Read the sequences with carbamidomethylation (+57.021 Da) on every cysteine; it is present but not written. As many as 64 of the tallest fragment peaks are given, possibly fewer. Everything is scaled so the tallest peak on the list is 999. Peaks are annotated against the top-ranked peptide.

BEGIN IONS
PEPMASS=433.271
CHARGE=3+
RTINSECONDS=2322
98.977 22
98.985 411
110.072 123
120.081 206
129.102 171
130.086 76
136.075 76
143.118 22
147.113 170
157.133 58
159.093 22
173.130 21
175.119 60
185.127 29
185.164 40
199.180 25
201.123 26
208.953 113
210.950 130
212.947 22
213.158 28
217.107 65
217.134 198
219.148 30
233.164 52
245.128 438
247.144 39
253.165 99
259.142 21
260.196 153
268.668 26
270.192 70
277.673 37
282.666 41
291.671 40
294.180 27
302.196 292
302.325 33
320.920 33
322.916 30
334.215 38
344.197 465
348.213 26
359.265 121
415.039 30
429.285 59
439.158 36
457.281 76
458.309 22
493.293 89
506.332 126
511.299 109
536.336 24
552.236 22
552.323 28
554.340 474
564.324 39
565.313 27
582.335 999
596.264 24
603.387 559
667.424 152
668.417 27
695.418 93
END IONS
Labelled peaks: [(147.113, "y1 +K"), (260.196, "y2 +I"), (359.265, "y3 +V"), (506.332, "y4 +F"), (603.387, "y5 +P"), (302.196, "y5++"), (270.192, "b2 +IR"), (511.299, "b5 +PGS"), (582.335, "b6 +A"), (291.671, "b6++"), (695.418, "b7 +I"), (348.213, "b7++"), (129.102, "y1-H2O"), (130.086, "y1-NH3"), (457.281, "y9-H2O++"), (253.165, "b2-NH3"), (175.119, "b3-H2O++"), (247.144, "b5-H2O++"), (564.324, "b6-H2O"), (565.313, "b6-NH3"), (282.666, "b6-H2O++"), (554.340, "a6"), (667.424, "a7"), (157.133, "int. AI-CO"), (185.127, "int. AI"), (185.164, "int. VI-CO"), (213.158, "int. VI"), (217.134, "int. PF-CO"), (245.128, "int. PF"), (344.197, "int. PFV"), (120.081, "immonium F")]
Shortlist:
1) IRPGSAIPFVIK | 99%
Mods: none
Calculated mass: 1296.7918 Da
Matched intensity: 76%
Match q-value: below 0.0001

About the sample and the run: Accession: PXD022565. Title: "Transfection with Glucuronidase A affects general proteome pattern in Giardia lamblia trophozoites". organism=Giardia duodenalis assemblage B. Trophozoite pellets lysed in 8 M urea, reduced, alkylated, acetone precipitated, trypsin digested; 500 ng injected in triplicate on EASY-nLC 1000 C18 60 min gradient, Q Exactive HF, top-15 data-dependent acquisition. Sample conditions: strain: WBC6; material: trophozoites; genotype: wild type (untransfected); medium: modified TYI-S-33. Protease used: trypsin. Instrument: Q Exactive HF; fragmentation: HCD.